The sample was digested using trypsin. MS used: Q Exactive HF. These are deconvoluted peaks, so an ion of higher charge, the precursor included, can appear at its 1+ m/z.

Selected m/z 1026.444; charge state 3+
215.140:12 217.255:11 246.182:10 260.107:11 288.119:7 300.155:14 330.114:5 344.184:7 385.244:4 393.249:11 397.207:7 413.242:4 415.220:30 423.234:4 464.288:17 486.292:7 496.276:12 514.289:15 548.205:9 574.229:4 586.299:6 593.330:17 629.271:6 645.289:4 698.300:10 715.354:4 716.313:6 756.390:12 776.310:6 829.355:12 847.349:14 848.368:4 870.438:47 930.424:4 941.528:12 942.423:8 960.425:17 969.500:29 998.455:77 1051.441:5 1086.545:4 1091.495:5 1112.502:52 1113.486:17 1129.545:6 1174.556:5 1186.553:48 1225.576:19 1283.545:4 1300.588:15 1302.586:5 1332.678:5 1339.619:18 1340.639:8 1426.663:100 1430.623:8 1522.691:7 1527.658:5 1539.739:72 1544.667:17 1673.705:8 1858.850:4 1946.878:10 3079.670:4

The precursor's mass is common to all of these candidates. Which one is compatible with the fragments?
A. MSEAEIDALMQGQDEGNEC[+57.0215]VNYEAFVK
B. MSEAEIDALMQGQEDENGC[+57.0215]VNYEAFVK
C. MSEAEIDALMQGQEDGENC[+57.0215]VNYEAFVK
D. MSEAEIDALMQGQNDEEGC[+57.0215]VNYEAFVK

B

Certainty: firm
Peak assignments:
246.182: y2
288.119: internal SEA
300.155: internal IDA
330.114: b3-18
393.249: y3
413.242: internal IDAL
464.288: y4
548.205: b5
593.330: y5
756.390: y6
776.310: b7
829.355: b8-18
847.349: b8
870.438: y7
942.423: b9-18
960.425: b9
969.500: y8
1091.495: b10
1112.502: y9-17
1129.545: y9
1186.553: y10
1300.588: y11
1527.658: y13-17
1544.667: y13
1673.705: y14